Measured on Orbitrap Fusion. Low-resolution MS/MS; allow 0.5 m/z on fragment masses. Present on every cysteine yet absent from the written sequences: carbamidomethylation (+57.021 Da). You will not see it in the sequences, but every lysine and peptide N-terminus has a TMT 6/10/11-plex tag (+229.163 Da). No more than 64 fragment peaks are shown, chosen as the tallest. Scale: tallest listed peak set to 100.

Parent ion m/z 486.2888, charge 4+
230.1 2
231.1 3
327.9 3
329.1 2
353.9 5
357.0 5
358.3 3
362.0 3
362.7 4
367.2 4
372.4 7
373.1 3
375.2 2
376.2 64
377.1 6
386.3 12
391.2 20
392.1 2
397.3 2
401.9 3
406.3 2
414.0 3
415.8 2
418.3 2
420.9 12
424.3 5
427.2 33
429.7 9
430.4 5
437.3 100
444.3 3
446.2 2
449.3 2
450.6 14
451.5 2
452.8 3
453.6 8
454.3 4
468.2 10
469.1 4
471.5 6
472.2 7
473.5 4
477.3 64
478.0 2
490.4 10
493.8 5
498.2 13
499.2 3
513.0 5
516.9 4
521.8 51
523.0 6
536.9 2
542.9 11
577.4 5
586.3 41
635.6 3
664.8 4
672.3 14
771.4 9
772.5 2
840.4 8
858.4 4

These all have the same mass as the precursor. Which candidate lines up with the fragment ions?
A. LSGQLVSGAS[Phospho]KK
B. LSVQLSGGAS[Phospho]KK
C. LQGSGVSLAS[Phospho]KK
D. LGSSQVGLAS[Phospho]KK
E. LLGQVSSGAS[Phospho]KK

C, that is, LQGSGVSLAS[Phospho]KK. b and y ions matched: 6 for A, 9 for B, 15 for C, 7 for D and 7 for E.

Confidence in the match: near certain
Fragment ions: {"y1": 376.2, "y3^2": 450.6, "y5^2": 542.9, "y6^2": 586.3, "y6^3": 391.2, "b5": 672.3, "b6": 771.4, "b6^2": 386.3, "b7": 858.4, "b7^2": 429.7, "b9^2": 521.8, "b7-18": 840.4, "b7-18^2": 420.9, "b8-18^2": 477.3, "y4-98^2 or y8-18^3": 437.3, "y1 iso1": 377.1, "b6 iso1": 772.5}